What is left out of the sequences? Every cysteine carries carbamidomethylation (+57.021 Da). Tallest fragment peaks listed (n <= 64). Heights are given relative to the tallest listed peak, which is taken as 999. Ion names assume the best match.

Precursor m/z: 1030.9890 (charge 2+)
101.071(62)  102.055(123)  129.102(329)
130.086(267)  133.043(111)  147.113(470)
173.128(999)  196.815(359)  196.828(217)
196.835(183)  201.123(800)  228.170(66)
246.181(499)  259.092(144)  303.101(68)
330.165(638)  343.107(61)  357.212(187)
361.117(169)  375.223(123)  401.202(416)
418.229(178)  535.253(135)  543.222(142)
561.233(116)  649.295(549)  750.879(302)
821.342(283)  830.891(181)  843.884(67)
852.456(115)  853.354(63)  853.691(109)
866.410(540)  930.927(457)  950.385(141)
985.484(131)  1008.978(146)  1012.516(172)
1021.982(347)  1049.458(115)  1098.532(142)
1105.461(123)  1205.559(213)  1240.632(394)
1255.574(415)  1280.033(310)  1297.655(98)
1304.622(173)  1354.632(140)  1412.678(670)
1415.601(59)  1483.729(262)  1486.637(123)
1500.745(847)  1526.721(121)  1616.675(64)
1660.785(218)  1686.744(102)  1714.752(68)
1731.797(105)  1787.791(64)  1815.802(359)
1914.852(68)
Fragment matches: 147.113: y1, 246.181: y2, 375.223: y3, 535.253: y4, 649.295: y5, 821.342: y7, 950.385: y8, 1049.458: y9, 1205.559: y10, 1304.622: y11, 1500.745: y13, 750.879: y13^2+, 1660.785: y14, 830.891: y14^2+, 1731.797: y15, 866.410: y15^2+, 930.927: y16^2+, 201.123: b2, 330.165: b3, 401.202: b4, 561.233: b5, 1012.516: b9, 1240.632: b11, 1297.655: b12, 1412.678: b13, 1526.721: b14, 1686.744: b15, 843.884: b15^2+, 1815.802: b16, 1914.852: b17, 129.102: y1-18, 130.086: y1-17, 228.170: y2-18, 357.212: y3-18, 1483.729: y13-17, 543.222: b5-18, 173.128: a2, 1787.791: a16, 1021.982: prec-18^2+, 343.107: internal EAC-18, 361.117: internal EAC, 102.055: imm(E), 133.043: imm(C(cam))
Match: TVEACPVVRVEGDNCEVK (99%)
Theoretical neutral mass: 2059.9667 Da
Precursor mass error: -1.6 ppm
Organism: Homo sapiens
Observed mass: 2059.963 Da
Order not shown by the fragments: T1-V2, P6-V7

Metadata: The material is from Homo sapiens. Conditions of this sample: strain: HEK293; material: cells; extract: total proteome; method: SILAC labelling; fraction: 09. Enzyme used for proteolysis: trypsin. The data were collected using HCD fragmentation.